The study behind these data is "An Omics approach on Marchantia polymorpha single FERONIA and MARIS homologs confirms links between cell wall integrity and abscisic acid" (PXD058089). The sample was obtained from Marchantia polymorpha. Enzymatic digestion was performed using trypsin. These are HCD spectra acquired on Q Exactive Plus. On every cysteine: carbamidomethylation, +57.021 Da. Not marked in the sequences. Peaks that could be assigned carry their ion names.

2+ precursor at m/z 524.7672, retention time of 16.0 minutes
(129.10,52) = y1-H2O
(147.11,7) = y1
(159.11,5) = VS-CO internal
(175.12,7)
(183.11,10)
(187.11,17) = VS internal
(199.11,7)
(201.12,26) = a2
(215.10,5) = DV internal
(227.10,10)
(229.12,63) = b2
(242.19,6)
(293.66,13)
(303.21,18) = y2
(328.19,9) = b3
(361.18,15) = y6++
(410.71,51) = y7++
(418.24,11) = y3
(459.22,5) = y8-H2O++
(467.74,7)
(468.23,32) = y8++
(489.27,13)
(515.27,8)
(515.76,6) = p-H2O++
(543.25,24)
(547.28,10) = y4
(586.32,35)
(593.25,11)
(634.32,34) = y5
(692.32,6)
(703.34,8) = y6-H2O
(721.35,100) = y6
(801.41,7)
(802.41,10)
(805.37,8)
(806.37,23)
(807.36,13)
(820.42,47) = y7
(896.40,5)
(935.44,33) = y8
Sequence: LDVSSEDRK
Probability: 99%
Theoretical neutral mass: 1047.5197 Da
Explained intensity: 71%
Cleavages seen: 8 of 8
Protein match: Uncharacterized protein (AXG93_3437s1190, A0A176VZ55)
Position in protein: 875-883
Organism: Marchantia polymorpha
Measured neutral mass: 1047.520 Da
Probably co-isolated: EREQPEGSAPPSTGK, charge 3, m/z 523.92; its peaks: 489.27 y5 | 543.25 b4 | 586.32 y6 | 801.41 y9